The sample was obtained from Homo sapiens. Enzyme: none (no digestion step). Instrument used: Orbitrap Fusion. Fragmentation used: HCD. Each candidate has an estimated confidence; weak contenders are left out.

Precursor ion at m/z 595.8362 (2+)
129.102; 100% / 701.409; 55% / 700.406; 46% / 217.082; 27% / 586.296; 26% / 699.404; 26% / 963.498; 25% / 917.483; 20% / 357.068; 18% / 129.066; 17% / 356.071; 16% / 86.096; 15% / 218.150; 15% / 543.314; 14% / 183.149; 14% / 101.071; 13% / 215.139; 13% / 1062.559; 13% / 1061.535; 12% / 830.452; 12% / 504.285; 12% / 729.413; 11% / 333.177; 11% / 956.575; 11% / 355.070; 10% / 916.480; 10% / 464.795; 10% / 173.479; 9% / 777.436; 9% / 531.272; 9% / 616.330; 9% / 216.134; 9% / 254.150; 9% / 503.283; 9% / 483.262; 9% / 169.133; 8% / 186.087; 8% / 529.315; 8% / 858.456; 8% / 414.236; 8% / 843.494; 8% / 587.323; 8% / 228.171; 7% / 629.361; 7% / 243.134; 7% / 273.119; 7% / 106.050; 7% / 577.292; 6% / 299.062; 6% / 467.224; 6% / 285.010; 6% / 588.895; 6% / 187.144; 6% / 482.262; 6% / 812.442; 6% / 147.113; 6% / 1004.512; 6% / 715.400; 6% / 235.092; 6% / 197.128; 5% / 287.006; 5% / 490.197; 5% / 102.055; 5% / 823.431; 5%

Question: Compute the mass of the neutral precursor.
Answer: 1189.658 Da, which is the difference m/z − 1.00728 multiplied by 2.

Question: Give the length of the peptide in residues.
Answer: The peptide is 11 residues long.

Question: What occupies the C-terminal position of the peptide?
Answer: That is serine (S).

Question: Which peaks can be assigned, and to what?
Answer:
- y_1 +S, 106.050
- y_2 +E, 235.092
- y_7, 777.436
- y_9 +AD, 963.498
- y_10 +V, 1062.559
- b_2 +KV, 228.171
- b_4 +AD, 414.236
- b_6 +SK, 629.361
- b_8 +TL, 843.494
- b_9 +L, 956.575
- b_10(2+) +E, 543.314
- y_2-H2O, 217.082
- b_5-H2O, 483.262
- precursor-NH3(2+), 587.323
- immonium L/I, 86.096
- immonium E, 102.055

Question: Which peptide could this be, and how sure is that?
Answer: KVADSKTLLES (confidence 99%)